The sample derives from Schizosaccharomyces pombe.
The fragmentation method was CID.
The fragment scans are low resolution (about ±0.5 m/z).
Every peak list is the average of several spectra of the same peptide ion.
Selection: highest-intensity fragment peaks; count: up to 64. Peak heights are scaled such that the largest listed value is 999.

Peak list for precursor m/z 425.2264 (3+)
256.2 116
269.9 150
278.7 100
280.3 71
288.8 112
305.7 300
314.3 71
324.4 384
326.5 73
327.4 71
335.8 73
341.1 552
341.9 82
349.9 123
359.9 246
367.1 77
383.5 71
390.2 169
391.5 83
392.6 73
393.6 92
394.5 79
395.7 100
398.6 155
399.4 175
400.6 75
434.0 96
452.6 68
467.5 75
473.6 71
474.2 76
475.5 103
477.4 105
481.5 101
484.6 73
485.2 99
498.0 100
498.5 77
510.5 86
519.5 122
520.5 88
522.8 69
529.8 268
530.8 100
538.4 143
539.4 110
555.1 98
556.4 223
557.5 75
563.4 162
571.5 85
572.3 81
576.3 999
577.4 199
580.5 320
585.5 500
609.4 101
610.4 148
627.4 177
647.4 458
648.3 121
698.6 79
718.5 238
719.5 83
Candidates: {"NTRLAAAWNEK": "99%"}
Molecular formula: C55H88N18O17; Monoisotopic mass: 1272.6575 Da; Matched intensity: 46%; Residues the ladder does not order: R3-A5, N9-K11
Peak annotations: 278.7 = b5^2 | 314.3 = b6^2 | 324.4 = y5^2 | 349.9 = b7^2 | 359.9 = y6^2 | 390.2 = y3 | 529.8 = y9^2 | 538.4 = b5-H2O | 556.4 = b5 | 557.5 = b5+i | 576.3 = y4 | 577.4 = y4+i | 580.5 = y10^2 | 609.4 = b6-H2O | 627.4 = b6 | 647.4 = y5 | 648.3 = y5+i | 718.5 = y6 | 719.5 = y6+i